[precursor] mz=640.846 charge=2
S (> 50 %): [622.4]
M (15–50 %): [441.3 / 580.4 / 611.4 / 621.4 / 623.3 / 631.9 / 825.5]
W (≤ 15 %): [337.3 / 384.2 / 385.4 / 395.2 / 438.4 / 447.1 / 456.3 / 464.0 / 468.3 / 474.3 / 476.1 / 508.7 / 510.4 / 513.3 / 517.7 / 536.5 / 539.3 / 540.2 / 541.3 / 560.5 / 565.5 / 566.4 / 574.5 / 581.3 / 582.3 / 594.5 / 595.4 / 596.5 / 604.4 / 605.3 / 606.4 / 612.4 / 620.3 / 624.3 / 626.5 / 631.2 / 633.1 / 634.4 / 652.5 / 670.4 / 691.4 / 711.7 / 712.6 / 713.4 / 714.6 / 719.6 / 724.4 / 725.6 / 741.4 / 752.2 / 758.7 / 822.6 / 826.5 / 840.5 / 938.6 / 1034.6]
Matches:
  VGDALTLAVGHLD | 99%
Modifications: none | Chemical formula: C56H93N15O19 | Monoisotopic mass: 1279.6772 Da | Matched intensity: 32% | Backbone bonds with an ion: 9 of 12 | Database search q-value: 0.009 | Precursor neutral mass: 1279.677 Da | Termini: one end was not made by the enzyme | Residues the ladder does not order: V1-A4
Peak assignments: 384.2 y3, 441.3 y4, 456.3 b5, 539.3 b6-H2O, 540.2 y5, 541.3 y5 isotope, 574.5 b12++, 611.4 y6, 612.4 y6 isotope, 631.9 prec-H2O++, 652.5 b7-H2O, 670.4 b7, 724.4 y7, 725.6 y7 isotope, 741.4 b8, 822.6 b9-H2O, 825.5 y8, 826.5 y8 isotope, 840.5 b9, 938.6 y9, 1034.6 b11

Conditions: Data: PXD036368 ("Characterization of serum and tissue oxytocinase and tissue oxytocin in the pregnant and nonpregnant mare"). The sample analysed here came from Equus caballus. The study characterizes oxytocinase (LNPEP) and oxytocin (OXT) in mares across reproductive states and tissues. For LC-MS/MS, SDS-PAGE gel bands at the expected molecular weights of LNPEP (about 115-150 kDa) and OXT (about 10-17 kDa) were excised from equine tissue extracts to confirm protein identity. Proteolysis: trypsin. Acquisition was done on Orbitrap Fusion. Fragment masses are of low resolution, good to about 0.5 m/z.